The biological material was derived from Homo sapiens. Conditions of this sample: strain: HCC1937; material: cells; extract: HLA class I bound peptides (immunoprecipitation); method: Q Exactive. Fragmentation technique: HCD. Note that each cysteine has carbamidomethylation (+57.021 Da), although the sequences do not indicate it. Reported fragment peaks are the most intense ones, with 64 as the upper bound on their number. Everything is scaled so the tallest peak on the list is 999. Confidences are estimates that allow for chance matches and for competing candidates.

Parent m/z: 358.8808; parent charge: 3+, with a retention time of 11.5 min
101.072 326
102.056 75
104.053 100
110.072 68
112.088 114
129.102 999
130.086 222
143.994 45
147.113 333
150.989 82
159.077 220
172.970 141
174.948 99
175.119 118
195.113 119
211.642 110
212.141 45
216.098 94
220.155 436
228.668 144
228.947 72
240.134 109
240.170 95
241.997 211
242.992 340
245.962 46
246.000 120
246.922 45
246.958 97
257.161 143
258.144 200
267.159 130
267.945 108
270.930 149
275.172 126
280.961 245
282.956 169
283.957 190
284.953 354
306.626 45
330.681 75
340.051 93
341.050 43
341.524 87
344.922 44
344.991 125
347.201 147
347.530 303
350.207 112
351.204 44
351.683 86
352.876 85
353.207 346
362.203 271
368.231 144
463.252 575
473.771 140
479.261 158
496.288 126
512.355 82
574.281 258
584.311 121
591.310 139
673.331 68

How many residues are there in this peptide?
Residues: 9.

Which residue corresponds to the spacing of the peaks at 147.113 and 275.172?
Taking the difference yields 128.059, in agreement with glutamine (Q), residue mass 128.059.

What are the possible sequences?
KKQVQTSQK
Conf.: almost certain
Close rivals: none

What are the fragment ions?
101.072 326 Q immonium
102.056 75 ?
104.053 100 ?
110.072 68 ?
112.088 114 ?
129.102 999 b(2)^2+
130.086 222 y(1)-NH3
143.994 45 ?
147.113 333 y(1)
150.989 82 ?
159.077 220 ?
172.970 141 ?
174.948 99 ?
175.119 118 ?
195.113 119 ?
211.642 110 ?
212.141 45 ?
216.098 94 ?
220.155 436 ?
228.668 144 ?
228.947 72 ?
240.134 109 ?
240.170 95 b(2)-NH3
241.997 211 ?
242.992 340 ?
245.962 46 ?
246.000 120 ?
246.922 45 ?
246.958 97 ?
257.161 143 y(2)-H2O
258.144 200 y(2)-NH3
267.159 130 ?
267.945 108 ?
270.930 149 ?
275.172 126 y(2)
280.961 245 ?
282.956 169 ?
283.957 190 ?
284.953 354 ?
306.626 45 ?
330.681 75 ?
340.051 93 ?
341.050 43 ?
341.524 87 ?
344.922 44 ?
344.991 125 ?
347.201 147 ?
347.530 303 ?
350.207 112 ?
351.204 44 ?
351.683 86 ?
352.876 85 p-H2O^3+
353.207 346 p-NH3^3+
362.203 271 y(3)
368.231 144 b(3)-NH3
463.252 575 y(4)
473.771 140 y(8)^2+
479.261 158 ?
496.288 126 ?
512.355 82 ?
574.281 258 y(5)-NH3
584.311 121 ?
591.310 139 y(5)
673.331 68 ?

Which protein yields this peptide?
Desmoplakin (DSP, P15924), residues 2450 to 2458.

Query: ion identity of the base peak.
Ion: b(2)^2+. m/z: 129.102. Corresponds to the first 2 residues (KK), charge 2+.

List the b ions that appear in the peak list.
b2.